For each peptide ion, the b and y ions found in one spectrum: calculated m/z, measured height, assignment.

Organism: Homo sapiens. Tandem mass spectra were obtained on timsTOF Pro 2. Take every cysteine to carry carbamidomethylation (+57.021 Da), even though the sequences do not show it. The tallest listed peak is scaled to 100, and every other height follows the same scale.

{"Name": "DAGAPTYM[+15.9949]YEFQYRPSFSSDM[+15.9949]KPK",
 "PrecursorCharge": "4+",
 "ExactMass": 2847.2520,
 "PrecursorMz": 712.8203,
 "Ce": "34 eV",
 "mass_to_charge": [244.093, 315.130, 412.183, 519.296, 634.323, 648.324, 729.856, 793.885, 867.419, 1013.472, 1086.990, 1219.046],
 "RelativeIntensity": [56, 56, 65, 62, 64, 69, 100, 92, 72, 62, 48, 32],
 "label": ["b3", "b4", "b5", "y4", "y5", "y11²⁺", "y12²⁺", "y13²⁺", "y14²⁺", "y16²⁺", "y17²⁺", "y19²⁺"]}

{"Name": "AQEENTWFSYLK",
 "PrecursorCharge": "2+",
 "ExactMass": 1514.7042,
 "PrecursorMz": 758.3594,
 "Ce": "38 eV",
 "mass_to_charge": [329.146, 510.292, 657.361, 843.440, 944.488, 1058.531],
 "RelativeIntensity": [78, 100, 72, 68, 91, 44],
 "label": ["b3", "y4", "y5", "y6", "y7", "y8"]}

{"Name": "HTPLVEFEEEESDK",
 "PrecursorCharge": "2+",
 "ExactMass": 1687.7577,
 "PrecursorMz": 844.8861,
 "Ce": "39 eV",
 "mass_to_charge": [239.114, 349.172, 449.251, 548.319, 607.257, 677.362, 736.300, 824.430, 1012.411, 1141.453, 1211.558, 1240.522, 1340.600, 1353.606, 1450.658, 1542.659, 1551.706],
 "RelativeIntensity": [100, 84, 84, 39, 78, 73, 72, 8, 90, 67, 21, 33, 83, 61, 82, 33, 59],
 "label": ["b2", "y3", "b4", "b5", "y5", "b6", "y6", "b7", "y8", "y9", "b10", "y10", "b11", "y11", "y12", "b13", "y13"]}

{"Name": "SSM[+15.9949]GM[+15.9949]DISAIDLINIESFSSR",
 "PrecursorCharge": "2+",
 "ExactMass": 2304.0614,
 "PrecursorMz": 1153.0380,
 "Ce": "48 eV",
 "mass_to_charge": [262.151, 583.283, 641.191, 712.326, 754.275, 841.307, 939.453, 1025.428, 1052.537, 1165.621, 1253.539, 1280.648, 1366.623, 1464.769],
 "RelativeIntensity": [61, 100, 39, 40, 60, 40, 48, 43, 31, 23, 38, 35, 13, 31],
 "label": ["y2", "y5", "b6", "y6", "b7", "b8", "y8", "b10", "y9", "y10", "b12", "y11", "b13", "y13"]}

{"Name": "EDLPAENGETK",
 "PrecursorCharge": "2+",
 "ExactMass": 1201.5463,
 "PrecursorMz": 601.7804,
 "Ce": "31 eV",
 "mass_to_charge": [245.077, 548.267, 677.310, 748.347, 845.400, 958.484],
 "RelativeIntensity": [56, 14, 68, 58, 100, 28],
 "label": ["b2", "y5", "y6", "y7", "y8", "y9"]}

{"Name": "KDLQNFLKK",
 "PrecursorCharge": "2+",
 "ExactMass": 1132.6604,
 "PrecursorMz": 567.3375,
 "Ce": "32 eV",
 "mass_to_charge": [275.208, 357.213, 388.292, 535.360, 599.315, 649.403, 746.383, 777.462, 859.467, 890.546, 987.562, 1005.573],
 "RelativeIntensity": [96, 62, 100, 61, 88, 58, 59, 56, 53, 82, 53, 89],
 "label": ["y2", "b3", "y3", "y4", "b5", "y5", "b6", "y6", "b7", "y7", "b8", "y8"]}

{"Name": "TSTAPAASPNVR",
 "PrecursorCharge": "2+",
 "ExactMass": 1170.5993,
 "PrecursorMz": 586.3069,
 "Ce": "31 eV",
 "mass_to_charge": [290.135, 361.172, 485.283, 529.262, 572.315, 643.352, 714.389, 811.442, 882.479, 983.527, 1070.559],
 "RelativeIntensity": [5, 17, 14, 13, 25, 6, 11, 100, 23, 11, 13],
 "label": ["b3", "b4", "y4", "b6", "y5", "y6", "y7", "y8", "y9", "y10", "y11"]}

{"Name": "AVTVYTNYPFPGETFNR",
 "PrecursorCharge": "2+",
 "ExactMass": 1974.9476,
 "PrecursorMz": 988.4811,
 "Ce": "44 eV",
 "mass_to_charge": [272.160, 289.162, 371.229, 534.292, 537.278, 635.340, 749.383, 820.395, 912.446, 967.463, 1064.516, 1156.567, 1227.579, 1341.622, 1442.670, 1605.733],
 "RelativeIntensity": [26, 71, 83, 50, 42, 34, 50, 88, 86, 45, 100, 21, 18, 45, 52, 35],
 "label": ["b3", "y2", "b4", "b5", "y4", "b6", "b7", "y7", "b8", "y8", "y9", "b10", "y10", "y11", "y12", "y13"]}

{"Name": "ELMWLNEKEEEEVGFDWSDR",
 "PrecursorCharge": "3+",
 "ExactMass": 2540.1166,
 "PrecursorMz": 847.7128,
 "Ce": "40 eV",
 "mass_to_charge": [243.134, 374.174, 377.178, 441.691, 491.225, 560.254, 563.257, 673.338, 678.284, 716.327, 780.848, 787.381, 813.358, 825.353, 830.382, 858.893, 877.879, 882.374, 916.423, 934.900, 981.442, 991.442, 1084.482, 1110.485, 1126.496, 1150.002, 1173.561, 1239.528, 1302.604, 1497.613, 1560.689],
 "RelativeIntensity": [40, 28, 64, 43, 50, 32, 29, 32, 31, 69, 58, 57, 45, 18, 42, 69, 37, 100, 30, 49, 40, 40, 37, 49, 31, 36, 30, 22, 44, 19, 34],
 "label": ["b2", "b3", "y3", "y7²⁺", "y8²⁺", "b4", "y4", "b5", "y5", "b11²⁺", "b12²⁺", "b6", "y13²⁺", "y6", "b13²⁺", "b14²⁺", "y14²⁺", "y7", "b7", "y15²⁺", "y8", "y16²⁺", "y17²⁺", "y9", "b18²⁺", "y18²⁺", "b9", "y10", "b10", "y12", "b12"]}

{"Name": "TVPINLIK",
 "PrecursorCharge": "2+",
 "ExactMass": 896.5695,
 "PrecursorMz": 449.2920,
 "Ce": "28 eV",
 "mass_to_charge": [373.281, 487.324, 600.408, 697.461, 796.529],
 "RelativeIntensity": [58, 24, 39, 100, 31],
 "label": ["y3", "y4", "y5", "y6", "y7"]}

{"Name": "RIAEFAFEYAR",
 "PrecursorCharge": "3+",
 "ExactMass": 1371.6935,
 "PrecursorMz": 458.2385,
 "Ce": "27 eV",
 "mass_to_charge": [341.230, 409.219, 470.272, 538.262, 617.341, 685.330, 688.378, 756.367, 835.446, 903.436],
 "RelativeIntensity": [48, 49, 66, 56, 100, 93, 99, 42, 44, 44],
 "label": ["b3", "y3", "b4", "y4", "b5", "y5", "b6", "y6", "b7", "y7"]}

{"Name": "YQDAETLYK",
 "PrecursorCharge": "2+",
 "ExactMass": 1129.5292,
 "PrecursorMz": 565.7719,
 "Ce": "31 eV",
 "mass_to_charge": [407.156, 423.260, 524.308, 724.388, 821.368, 839.415, 967.473],
 "RelativeIntensity": [63, 60, 54, 81, 55, 100, 13],
 "label": ["b3", "y3", "y4", "y6", "b7", "y7", "y8"]}

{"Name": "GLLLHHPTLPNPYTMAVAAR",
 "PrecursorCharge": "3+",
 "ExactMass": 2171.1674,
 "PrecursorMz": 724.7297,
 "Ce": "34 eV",
 "mass_to_charge": [317.193, 487.299, 595.803, 597.343, 618.339, 671.399, 719.387, 751.395, 882.450, 979.503, 982.583, 999.535, 1190.599],
 "RelativeIntensity": [65, 46, 25, 6, 39, 43, 100, 71, 29, 57, 30, 46, 22],
 "label": ["y3", "y5", "y11²⁺", "b11²⁺", "y6", "b6", "y7", "y14²⁺", "y8", "y9", "b9", "b19²⁺", "y11"]}

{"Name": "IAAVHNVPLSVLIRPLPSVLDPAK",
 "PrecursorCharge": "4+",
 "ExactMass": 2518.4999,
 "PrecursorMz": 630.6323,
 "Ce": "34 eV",
 "mass_to_charge": [303.672, 315.203, 401.732, 413.737, 430.230, 492.293, 501.790, 543.314, 596.856, 606.336, 653.398, 705.404, 709.940, 729.414, 759.474, 802.457, 802.990, 826.467, 859.532, 908.059, 915.541, 939.551, 989.104, 1002.573, 1014.614, 1101.641],
 "RelativeIntensity": [79, 76, 48, 50, 59, 67, 71, 79, 70, 57, 86, 60, 76, 34, 65, 46, 48, 59, 50, 100, 30, 31, 79, 70, 65, 43],
 "label": ["b6²⁺", "y3", "b8²⁺", "y8²⁺", "y4", "b5", "b10²⁺", "y5", "y11²⁺", "b6", "y12²⁺", "b7", "y13²⁺", "y7", "y14²⁺", "b8", "y15²⁺", "y8", "y16²⁺", "y17²⁺", "b9", "y9", "b19²⁺", "b10", "y19²⁺", "b11"]}